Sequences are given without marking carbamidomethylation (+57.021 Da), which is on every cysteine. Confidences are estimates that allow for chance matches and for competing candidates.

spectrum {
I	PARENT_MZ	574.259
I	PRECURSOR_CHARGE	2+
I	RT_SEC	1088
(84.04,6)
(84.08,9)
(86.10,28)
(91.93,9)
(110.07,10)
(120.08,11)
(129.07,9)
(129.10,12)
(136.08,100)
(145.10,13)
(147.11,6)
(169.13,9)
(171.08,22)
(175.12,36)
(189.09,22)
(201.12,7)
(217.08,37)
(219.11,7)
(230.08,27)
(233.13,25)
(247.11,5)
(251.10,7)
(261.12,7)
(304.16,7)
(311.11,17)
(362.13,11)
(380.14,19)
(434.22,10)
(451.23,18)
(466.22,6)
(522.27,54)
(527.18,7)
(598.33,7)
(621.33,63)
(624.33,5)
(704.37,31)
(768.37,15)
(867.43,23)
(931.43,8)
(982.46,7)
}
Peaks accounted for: y1 +R at 175.12, y2 +E at 304.16, y3 +F at 451.23, y4 +A at 522.27, y5 +V at 621.33, y6 +M[+15.9949] at 768.37, y7 +Y at 931.43, y7 2+ at 466.22, b2 +TD at 217.08, b3 +Y at 380.14, b4 +M[+15.9949] at 527.18, y6-CH4SO at 704.37, y7-CH4SO at 867.43, y7-CH4SO 2+ at 434.22, y8-CH4SO at 982.46, b3-H2O at 362.13, a2 at 189.09, int. AF at 219.11, int. YM[+15.9949] at 311.11, Imm-E-H2O at 84.04, Imm-F at 120.08, Imm-Y at 136.08
Best match: TDYM[+15.9949]VAFER, probability 0.99
Matched intensity: 70%; Backbone bonds with an ion: 7 of 8; Source protein: Pyrophosphate--fructose 6-phosphate 1-phosphotransferase (pfp, A3DCA6); Protein's organism: Acetivibrio thermocellus; Measured neutral mass: 1146.503 Da; Residues the ladder does not order: T1-D2

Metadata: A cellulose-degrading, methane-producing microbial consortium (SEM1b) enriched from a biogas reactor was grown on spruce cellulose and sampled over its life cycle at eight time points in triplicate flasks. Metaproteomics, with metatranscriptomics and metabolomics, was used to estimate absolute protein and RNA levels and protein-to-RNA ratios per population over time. Recorded for this sample: organism: SEM1b microbial consortium (Ruminiclostridium thermocellum, Coprothermobacter proteolyticus, Methanothermobacter thermautotrophicus and others); material: cells from culture; medium: spruce cellulose medium; time: 13 h. Proteins were proteolysed with trypsin. Spectra from Q Exactive, fragmentation method HCD.